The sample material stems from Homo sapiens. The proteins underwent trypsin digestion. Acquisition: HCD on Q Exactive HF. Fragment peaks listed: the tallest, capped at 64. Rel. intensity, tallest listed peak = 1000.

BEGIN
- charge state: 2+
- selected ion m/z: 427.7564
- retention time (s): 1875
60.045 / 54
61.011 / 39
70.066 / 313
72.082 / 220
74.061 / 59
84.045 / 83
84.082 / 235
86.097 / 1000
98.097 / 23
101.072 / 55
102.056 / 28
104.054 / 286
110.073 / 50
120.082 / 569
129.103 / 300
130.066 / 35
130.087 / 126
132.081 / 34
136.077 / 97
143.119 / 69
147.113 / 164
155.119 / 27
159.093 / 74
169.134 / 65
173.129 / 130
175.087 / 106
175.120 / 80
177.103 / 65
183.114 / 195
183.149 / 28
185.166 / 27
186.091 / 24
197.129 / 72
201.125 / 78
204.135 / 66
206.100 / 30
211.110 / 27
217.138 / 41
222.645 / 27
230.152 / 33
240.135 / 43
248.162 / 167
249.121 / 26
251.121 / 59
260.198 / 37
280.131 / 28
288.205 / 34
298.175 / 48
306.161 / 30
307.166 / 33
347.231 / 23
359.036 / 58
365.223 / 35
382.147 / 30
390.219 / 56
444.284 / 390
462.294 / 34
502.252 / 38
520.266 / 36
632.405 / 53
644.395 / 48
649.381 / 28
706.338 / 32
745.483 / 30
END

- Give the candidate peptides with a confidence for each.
  (pyro)-QVSLPVTK (high, 98%)

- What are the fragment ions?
  147.113 y1 | 248.162 y2 | 347.231 y3 | 444.284 y4 | 222.645 y4++ | 644.395 y6 | 211.110 b2 | 129.103 y1-H2O | 130.087 y1-NH3 | 230.152 y2-H2O | 280.131 b3-H2O | 84.045 a1 | 183.114 a2 | 169.134 PV-CO internal | 173.129 SL-CO internal | 197.129 PV internal | 201.125 SL internal | 60.045 immonium S | 70.066 immonium P | 72.082 immonium V | 74.061 immonium T | 84.082 immonium K-NH3 | 86.097 immonium L/I | 101.072 immonium Q

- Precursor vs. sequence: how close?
  Expected m/z 427.7527; deviation +8.6 ppm.

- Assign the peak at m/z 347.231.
  Assignment for m/z 347.231: y3, i.e. the last 3 residues (VTK), charge 1+.

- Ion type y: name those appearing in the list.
  y1, y2, y3, y4 and y6.

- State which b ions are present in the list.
  b2.